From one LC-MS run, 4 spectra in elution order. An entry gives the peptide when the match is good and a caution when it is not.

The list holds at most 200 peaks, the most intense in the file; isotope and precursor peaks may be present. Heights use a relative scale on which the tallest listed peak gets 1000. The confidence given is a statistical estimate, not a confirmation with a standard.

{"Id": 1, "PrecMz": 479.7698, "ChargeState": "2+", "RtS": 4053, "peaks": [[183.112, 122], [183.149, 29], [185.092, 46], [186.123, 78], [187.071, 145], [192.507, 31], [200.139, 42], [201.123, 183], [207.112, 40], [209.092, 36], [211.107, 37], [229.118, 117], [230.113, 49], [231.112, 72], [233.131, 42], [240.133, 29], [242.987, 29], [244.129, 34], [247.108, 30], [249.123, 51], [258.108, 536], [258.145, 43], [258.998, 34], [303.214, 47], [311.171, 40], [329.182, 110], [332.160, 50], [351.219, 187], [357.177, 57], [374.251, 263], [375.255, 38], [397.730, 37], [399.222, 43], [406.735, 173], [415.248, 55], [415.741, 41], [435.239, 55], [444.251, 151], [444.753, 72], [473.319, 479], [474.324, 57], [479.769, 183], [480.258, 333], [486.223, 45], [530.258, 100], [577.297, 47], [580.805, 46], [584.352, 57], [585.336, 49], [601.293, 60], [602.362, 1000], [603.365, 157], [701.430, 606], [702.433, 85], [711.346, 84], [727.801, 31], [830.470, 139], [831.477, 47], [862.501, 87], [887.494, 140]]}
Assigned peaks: 701.430 (y6); 258.108 (b2); 351.219 (y6²⁺); 479.769 (prec²⁺); 406.735 (y7-H2O²⁺); 830.470 (y7); 702.433 (y6 M+1); 230.113 (a2); 831.477 (y7 M+1); 303.214 (y2); 399.222 (int GIDL); 415.741 (y7²⁺)
Proposed sequence: QEGIDLRK - 70%; or anything else - 30%

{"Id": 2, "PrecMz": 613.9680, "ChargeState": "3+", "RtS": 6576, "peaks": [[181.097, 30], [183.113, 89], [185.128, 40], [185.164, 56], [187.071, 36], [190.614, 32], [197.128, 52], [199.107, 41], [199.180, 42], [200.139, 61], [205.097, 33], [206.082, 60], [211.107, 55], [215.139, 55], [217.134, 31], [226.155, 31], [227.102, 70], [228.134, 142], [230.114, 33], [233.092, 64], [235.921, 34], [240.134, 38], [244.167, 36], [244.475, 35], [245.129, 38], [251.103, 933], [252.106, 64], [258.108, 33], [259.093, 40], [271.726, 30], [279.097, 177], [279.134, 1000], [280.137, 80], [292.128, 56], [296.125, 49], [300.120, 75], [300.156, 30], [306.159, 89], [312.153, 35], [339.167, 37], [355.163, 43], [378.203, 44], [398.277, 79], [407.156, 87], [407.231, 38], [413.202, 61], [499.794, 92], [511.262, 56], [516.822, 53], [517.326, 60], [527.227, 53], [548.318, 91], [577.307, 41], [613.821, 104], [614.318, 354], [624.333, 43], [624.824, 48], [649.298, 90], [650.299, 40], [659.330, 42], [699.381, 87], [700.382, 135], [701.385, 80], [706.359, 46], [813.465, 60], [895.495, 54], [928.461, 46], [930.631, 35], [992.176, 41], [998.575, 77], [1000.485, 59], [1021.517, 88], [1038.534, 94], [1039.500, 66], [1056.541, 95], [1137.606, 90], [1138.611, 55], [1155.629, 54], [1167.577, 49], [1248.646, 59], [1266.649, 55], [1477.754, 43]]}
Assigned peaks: 279.134 (y2); 251.103 (a2); 279.097 (b2); 407.156 (b3); 280.137 (y2 M+1); 398.277 (int GIKV); 252.106 (a2 M+1); 813.465 (y7); 378.203 (y3); 659.330 (y11-NH3²⁺); 407.231 (y7²⁺)
Proposed sequence: DYQVQETYHGIKVPY - 90%
PTMs: none
Calculated monoisotopic mass: 1838.8839 Da
Precursor mass error: -0.9 ppm

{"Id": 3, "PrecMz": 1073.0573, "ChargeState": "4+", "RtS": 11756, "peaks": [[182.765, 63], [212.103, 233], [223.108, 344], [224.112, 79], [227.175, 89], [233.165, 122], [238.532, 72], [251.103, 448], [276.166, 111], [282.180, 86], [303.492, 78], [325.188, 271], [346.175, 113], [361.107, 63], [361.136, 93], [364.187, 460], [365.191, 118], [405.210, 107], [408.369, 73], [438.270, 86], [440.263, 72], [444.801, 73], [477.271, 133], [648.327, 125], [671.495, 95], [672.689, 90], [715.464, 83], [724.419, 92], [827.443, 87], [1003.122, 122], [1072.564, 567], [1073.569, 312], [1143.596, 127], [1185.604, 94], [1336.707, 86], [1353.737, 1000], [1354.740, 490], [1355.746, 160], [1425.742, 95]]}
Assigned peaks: 1353.737 (y12); 1354.740 (y12 M+1); 364.187 (b3); 251.103 (b2); 223.108 (a2); 325.188 (int IPN); 212.103 (int PN); 1355.746 (y12 M+2); 477.271 (b4); 1143.596 (y10); 648.327 (y5); 365.191 (b3 M+1); 346.175 (b3-H2O); 276.166 (y2); 405.210 (y3); 1185.604 (y21²⁺); 227.175 (int LL); 282.180 (int PLA); 438.270 (int IPNI); 1336.707 (y12-NH3); 224.112 (a2 M+1)
Proposed sequence: SYLLFIPNILM(+15.99)EILENKNPDSSM(+15.99)QLPLAPVLDKDETR - 90%
PTMs: oxidation on M11 and oxidation on M23
Calculated monoisotopic mass: 4288.2011 Da
Precursor mass error: -0.2 ppm

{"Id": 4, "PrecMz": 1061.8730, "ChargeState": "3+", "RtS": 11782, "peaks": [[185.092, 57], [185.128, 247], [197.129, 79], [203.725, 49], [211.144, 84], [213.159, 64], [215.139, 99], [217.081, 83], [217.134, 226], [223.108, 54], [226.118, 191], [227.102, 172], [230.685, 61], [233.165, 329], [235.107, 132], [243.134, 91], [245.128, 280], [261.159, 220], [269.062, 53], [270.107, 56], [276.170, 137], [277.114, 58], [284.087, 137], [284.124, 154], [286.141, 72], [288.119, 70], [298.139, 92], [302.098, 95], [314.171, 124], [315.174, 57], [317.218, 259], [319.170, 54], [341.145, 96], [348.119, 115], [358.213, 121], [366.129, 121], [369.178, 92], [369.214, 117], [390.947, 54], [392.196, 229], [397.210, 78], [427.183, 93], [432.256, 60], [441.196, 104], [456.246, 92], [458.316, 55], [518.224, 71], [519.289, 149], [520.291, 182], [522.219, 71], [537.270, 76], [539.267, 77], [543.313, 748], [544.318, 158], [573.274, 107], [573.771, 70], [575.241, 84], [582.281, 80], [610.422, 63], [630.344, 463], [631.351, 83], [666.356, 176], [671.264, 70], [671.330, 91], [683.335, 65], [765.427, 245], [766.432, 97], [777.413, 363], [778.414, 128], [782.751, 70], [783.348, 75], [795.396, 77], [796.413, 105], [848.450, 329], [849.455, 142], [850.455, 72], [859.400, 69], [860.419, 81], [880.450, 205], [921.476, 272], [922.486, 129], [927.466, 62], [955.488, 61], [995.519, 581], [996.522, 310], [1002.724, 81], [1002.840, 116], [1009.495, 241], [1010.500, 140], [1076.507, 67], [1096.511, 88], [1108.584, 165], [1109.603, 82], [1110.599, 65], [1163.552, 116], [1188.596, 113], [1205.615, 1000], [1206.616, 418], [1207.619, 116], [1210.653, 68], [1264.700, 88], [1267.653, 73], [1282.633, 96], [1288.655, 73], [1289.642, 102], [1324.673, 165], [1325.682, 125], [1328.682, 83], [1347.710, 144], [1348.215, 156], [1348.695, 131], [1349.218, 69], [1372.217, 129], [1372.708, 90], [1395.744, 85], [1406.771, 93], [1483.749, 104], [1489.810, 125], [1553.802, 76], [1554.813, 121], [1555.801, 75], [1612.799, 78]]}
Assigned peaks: 543.313 (y5); 995.519 (y9); 630.344 (y6); 777.413 (y7); 233.165 (a2); 848.450 (y8); 996.522 (y9 M+1); 317.218 (y3); 392.196 (int PFF); 261.159 (b2); 520.291 (int PFFK); 1324.673 (y12); 544.318 (y5 M+1); 284.124 (int PEG); 849.455 (y8 M+1); 778.414 (y7 M+1); 1325.682 (y12 M+1); 358.213 (b3); 341.145 (int PQD); 575.241 (int PQDFS); 631.351 (y6 M+1); 1612.799 (y15-NH3); 397.210 (int PEGI); 1267.653 (b10); 850.455 (y8 M+2); 288.119 (int ADT); 270.107 (int ADT-H2O)
Proposed sequence: FLPFFKPQDFSSIFSADTLFAFSPEGIK - 90%
PTMs: none
Calculated monoisotopic mass: 3182.6005 Da
Precursor mass error: -1.0 ppm

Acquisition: Sample species: Chlorobaculum tepidum TLS. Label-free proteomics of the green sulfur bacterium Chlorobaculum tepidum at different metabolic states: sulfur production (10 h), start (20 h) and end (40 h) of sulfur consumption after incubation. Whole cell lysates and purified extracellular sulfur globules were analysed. Conditions of this sample: material: whole cell lysate; time: 40 hours post incubation. Digestion protease: trypsin. Frag. method: HCD.